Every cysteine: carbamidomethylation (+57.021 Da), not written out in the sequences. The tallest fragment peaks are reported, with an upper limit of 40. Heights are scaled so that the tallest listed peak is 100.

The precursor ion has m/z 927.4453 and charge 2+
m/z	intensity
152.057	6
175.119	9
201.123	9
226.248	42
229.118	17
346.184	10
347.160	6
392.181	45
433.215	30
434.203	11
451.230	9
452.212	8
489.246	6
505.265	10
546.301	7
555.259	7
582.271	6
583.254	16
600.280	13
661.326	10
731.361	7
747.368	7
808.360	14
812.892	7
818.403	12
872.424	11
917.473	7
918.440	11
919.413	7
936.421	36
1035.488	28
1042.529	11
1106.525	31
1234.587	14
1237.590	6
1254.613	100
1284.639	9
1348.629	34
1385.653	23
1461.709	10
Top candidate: DLYINQAVQM[+15.9949]DISGNR isolated at M+1
Conf.: high
Molecular formula: C77H125N23O28S; Calculated mass: 1851.8785 Da
Matched peaks: y(1)+ 175.12 | a(2)+ 201.12 | b(2)+ 229.12 | y(3)+ 346.18 | b(3)+ 392.18 | y(4)+ 433.22 | b(4)+ 505.27 | y(5)+ 546.30 | y(6)+ 661.33 | y(13)++ 731.36 | b(6)+ 747.37 | y(7)+ 808.36 | y(14)++ 812.89 | b(7)+ 818.40 | y(8)-CH4SO+ 872.42 | b(8)+ 917.47 | prec-NH3++ 918.44 | y(8)+ 936.42 | y(9)+ 1035.49 | y(10)-CH4SO+ 1042.53 | y(10)+ 1106.53 | y(11)+ 1234.59 | y(12)+ 1348.63 | y(13)+ 1461.71

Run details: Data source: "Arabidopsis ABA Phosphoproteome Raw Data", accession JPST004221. The sample analysed here came from Arabidopsis thaliana. Sample conditions: strain: Col-0; genotype: wild type; material: root; treatment: abscisic acid (ABA); dose: 50 µM; time: 0 min; extract: phosphopeptide enrichment (HAMMOC). Proteins were digested with trypsin. Data were collected with HCD fragmentation on Q Exactive.